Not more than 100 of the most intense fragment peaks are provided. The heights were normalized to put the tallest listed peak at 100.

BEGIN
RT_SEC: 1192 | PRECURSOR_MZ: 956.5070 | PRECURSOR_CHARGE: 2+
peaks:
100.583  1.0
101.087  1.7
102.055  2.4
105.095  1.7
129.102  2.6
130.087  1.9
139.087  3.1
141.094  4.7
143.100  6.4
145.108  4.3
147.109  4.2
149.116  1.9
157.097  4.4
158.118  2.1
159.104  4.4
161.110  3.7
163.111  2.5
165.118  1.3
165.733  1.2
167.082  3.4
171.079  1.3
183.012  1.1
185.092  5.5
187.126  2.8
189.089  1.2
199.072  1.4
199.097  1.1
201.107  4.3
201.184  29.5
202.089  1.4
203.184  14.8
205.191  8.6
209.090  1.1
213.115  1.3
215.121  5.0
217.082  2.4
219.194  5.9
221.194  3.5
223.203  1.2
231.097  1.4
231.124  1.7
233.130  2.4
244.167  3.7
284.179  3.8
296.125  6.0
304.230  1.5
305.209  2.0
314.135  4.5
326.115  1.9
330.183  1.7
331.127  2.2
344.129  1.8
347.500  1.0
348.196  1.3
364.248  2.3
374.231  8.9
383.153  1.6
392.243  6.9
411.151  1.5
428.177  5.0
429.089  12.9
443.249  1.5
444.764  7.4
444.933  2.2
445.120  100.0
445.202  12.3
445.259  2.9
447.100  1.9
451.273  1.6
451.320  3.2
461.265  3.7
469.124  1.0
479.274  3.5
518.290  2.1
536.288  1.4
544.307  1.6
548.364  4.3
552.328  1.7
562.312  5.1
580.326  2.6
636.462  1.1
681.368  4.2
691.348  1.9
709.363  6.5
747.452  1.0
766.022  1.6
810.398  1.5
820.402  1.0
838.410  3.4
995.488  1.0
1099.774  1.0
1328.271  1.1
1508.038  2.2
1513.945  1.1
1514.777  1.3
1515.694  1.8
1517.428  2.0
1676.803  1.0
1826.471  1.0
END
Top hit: [iTRAQ8plex]-SSTEEPSENVPK[iTRAQ8plex]
Probability correct: 90%
Error: -2.7 ppm; Intensity explained: 13%; Bond coverage: 7 of 11; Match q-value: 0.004; Protein: Rab proteins geranylgeranyltransferase component A 1 (Chm, P37727); Residues whose order the peaks leave open: P6-V10
Interpreted peaks:
451.32: y1
548.36: y2
392.24: b1
479.27: b2
580.33: b3
709.36: b4
838.41: b5
461.27: b2-H2O
562.31: b3-H2O
691.35: b4-H2O
820.40: b5-H2O
364.25: a1
451.27: a2
552.33: a3
681.37: a4
102.06: immonium E
305.21: cleaved tag

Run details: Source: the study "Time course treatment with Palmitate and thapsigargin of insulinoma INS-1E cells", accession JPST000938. Sampled organism(s): Rattus rattus. The sample: material: INS-1E insulinoma cells; strain: INS-1E. Enzyme used for proteolysis: trypsin. Which instrument and fragmentation? LTQ Orbitrap Velos and HCD.